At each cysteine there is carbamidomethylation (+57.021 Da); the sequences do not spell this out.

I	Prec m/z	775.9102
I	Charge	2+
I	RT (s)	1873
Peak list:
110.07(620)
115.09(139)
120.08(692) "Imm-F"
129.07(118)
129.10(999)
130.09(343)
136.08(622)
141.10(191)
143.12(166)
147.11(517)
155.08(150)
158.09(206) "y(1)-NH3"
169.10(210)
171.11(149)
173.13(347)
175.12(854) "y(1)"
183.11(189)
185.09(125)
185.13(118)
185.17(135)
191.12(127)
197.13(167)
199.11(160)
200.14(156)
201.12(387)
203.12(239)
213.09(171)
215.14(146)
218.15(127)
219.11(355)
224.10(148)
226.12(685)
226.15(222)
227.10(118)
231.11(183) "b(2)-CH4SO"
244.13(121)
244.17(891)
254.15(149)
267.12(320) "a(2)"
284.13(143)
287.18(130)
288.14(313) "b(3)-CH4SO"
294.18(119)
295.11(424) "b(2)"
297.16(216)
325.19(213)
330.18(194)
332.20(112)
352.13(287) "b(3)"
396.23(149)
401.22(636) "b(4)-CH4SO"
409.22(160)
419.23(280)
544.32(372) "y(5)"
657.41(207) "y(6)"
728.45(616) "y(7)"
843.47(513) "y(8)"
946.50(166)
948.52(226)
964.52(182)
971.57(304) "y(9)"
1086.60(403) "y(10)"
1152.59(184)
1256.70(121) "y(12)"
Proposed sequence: M(+15.99)FGIDKDAIAQAVR - firm
Formula: C67H111N19O21S; Calculated monoisotopic mass: 1549.7923 Da; Error: +8.8 ppm; Intensity explained: 35%; Backbone bonds with an ion: 9 of 13; Protein match: transketolase (TKT, H0UT42); Position in protein: 573-586; Protein's organism: Cavia porcellus; Observed mass: 1549.806 Da; Residues whose order the peaks leave open: M1-F2, A10-V13

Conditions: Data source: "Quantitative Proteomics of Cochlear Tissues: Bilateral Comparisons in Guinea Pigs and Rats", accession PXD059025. The study's record names Rattus norvegicus and Cavia porcellus. Recorded for this sample: run type: fraction series; material: cochlea (whole tissue); health: healthy; extract: SDS-PAGE in-gel trypsin digest; fraction: gel slice 4. The protease used was trypsin. Spectra from Q Exactive, fragmentation method HCD.